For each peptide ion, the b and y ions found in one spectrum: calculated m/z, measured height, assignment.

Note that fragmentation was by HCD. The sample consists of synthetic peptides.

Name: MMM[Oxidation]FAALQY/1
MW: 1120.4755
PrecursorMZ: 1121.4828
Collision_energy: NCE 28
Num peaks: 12
263.088 4 b2
310.140 10 y2
410.124 47 b3
423.224 5 y3
494.261 3 y4
557.192 21 b4
565.298 4 y5
628.229 56 b5
699.266 100 b6
712.366 3 y6
812.350 43 b7
940.409 17 b8

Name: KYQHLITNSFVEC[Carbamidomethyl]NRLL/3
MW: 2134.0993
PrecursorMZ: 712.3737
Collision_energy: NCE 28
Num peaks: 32
132.102 4 y1
245.186 5 y2
335.687 5 b5^2
392.229 8 b6^2
401.287 4 y3
402.705 4 y6^2
420.224 4 b3
442.753 6 b7^2
452.239 6 y7^2
499.775 15 b8^2
515.330 12 y4
525.774 8 y8^2
543.291 41 b9^2
557.283 11 b4
616.825 23 b10^2
666.359 14 b11^2
670.367 17 b5
675.361 42 y5
730.880 6 b12^2
783.451 20 b6
804.403 100 y6
858.448 5 y14^2
884.499 7 b7
903.472 76 y7
945.968 4 b15^2
1004.009 2 y16^2
1050.540 18 y8
1085.574 10 b9
1137.572 10 y9
1232.642 7 b10
1251.615 4 y10
1352.663 4 y11

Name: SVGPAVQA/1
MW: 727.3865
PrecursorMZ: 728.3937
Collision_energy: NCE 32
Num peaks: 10
187.108 17 b2
218.114 100 y2
244.129 15 b3
317.182 60 y3
341.182 11 b4
412.219 75 b5
485.272 82 y5
511.287 77 b6
542.293 89 y6
639.346 14 b7

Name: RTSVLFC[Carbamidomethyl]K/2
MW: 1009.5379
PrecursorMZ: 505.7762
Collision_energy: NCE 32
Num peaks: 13
147.113 30 y1
279.174 2 b5^2
307.143 60 y2
345.188 2 b3
352.708 3 b6^2
444.257 22 b4
454.212 19 y3
557.341 78 b5
567.296 6 y4
704.409 100 b6
753.396 2 y6
854.444 3 y7
864.440 29 b7

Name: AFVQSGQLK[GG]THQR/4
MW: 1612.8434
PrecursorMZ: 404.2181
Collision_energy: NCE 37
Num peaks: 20
175.119 29 y1
219.113 33 b2
220.622 4 y3^2
271.146 11 y4^2
303.178 38 y2
318.181 6 b3
392.215 10 y5^2
440.236 46 y3
446.240 2 b4
448.757 14 y6^2
512.786 3 y7^2
533.272 3 b5
541.284 100 y4
584.813 6 y9^2
590.293 1 b6
783.422 35 y5
896.506 16 y6
1024.565 2 y7
1081.586 4 y8
1168.618 2 y9

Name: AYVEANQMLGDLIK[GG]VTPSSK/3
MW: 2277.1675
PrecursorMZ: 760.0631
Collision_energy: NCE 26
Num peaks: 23
147.113 21 y1
235.108 100 b2
334.176 39 b3
418.230 57 y4
430.745 13 y7^2
463.219 17 b4
487.287 9 y8^2
519.277 52 y5
534.256 14 b5
543.830 7 y9^2
618.346 32 y6
629.854 14 y11^2
686.396 15 y12^2
751.916 40 y13^2
815.945 12 y14^2
860.484 40 y7
872.967 34 y15^2
908.485 70 y16^2
973.007 87 y17^2
1022.541 86 y18^2
1023.022 76 b18^2
1258.700 30 y11
1371.784 10 y12

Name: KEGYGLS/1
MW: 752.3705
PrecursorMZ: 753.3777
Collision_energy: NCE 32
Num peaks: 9
219.134 9 y2
258.145 30 b2
276.155 13 y3
315.166 24 b3
478.230 53 b4
496.240 7 y5
535.251 23 b5
625.283 8 y6
648.335 100 b6

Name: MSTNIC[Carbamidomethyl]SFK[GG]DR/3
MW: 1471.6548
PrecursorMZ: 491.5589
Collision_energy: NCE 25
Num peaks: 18
175.119 12 y1
219.080 24 b2
290.146 19 y2
340.180 9 y4^2
383.696 10 y5^2
434.170 14 b4
463.711 18 y6^2
520.253 21 y7^2
532.284 45 y3
547.254 19 b5
577.275 28 y8^2
627.798 42 y9^2
671.314 74 y10^2
679.352 38 y4
766.384 100 y5
926.415 82 y6
1039.499 19 y7
1153.542 6 y8

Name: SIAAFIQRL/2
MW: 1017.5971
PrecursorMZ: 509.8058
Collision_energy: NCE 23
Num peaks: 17
132.102 1 y1
201.123 100 b2
272.160 65 b3
288.203 11 y2
338.711 17 y5^2
343.198 31 b4
374.229 3 y6^2
409.748 18 y7^2
416.262 28 y3
444.259 9 b8^2
466.290 2 y8^2
490.266 8 b5
529.346 38 y4
603.350 2 b6
676.414 49 y5
747.451 36 y6
818.488 96 y7

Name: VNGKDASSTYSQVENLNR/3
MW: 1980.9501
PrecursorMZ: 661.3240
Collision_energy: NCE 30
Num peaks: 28
136.074 67 imm. Y
175.119 11 y1
271.140 3 b3
289.162 11 y2
336.669 2 b7^2
399.235 7 b4
402.246 7 y3
430.709 2 b9^2
512.241 3 b10^2
514.262 5 b5
516.289 33 y4
555.757 6 b11^2
561.781 2 y9^2
585.299 9 b6
619.786 4 b12^2
645.331 100 y5
669.320 3 b13^2
672.331 11 b7
744.400 75 y6
847.405 4 b16^2
856.416 4 y15^2
860.411 25 b9
872.458 28 y7
959.490 46 y8
1023.474 10 b10
1110.506 4 b11
1122.554 10 y9
1238.565 4 b12

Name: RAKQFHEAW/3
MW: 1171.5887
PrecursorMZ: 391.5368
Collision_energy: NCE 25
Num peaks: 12
205.097 28 y1
228.146 2 b2
242.653 1 b4^2
276.134 5 y2
356.240 5 b3
384.717 20 b6^2
449.238 33 b7^2
484.299 1 b4
484.757 100 b8^2
542.236 1 y4
631.367 2 b5
689.304 1 y5

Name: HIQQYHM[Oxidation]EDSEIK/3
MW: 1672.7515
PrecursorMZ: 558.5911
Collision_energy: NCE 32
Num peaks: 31
147.113 84 y1
251.150 82 b2
254.137 2 b4^2
260.197 100 y2
379.209 10 b3
389.239 2 y3
404.198 44 b6^2
434.192 2 y7^2
476.271 30 y4
477.716 20 b7^2
502.721 13 y8^2
507.267 28 b4
542.237 17 b8^2
584.253 7 y9^2
591.298 10 y5
599.751 47 b9^2
643.267 39 b10^2
648.282 4 y10^2
670.331 49 b5
707.788 82 b11^2
712.312 16 y11^2
720.341 25 y6
764.330 6 b12^2
768.854 26 y12^2
807.390 14 b6
867.376 26 y7
954.425 3 b7
1004.435 7 y8
1167.499 4 y9
1295.557 3 y10
1414.569 2 b11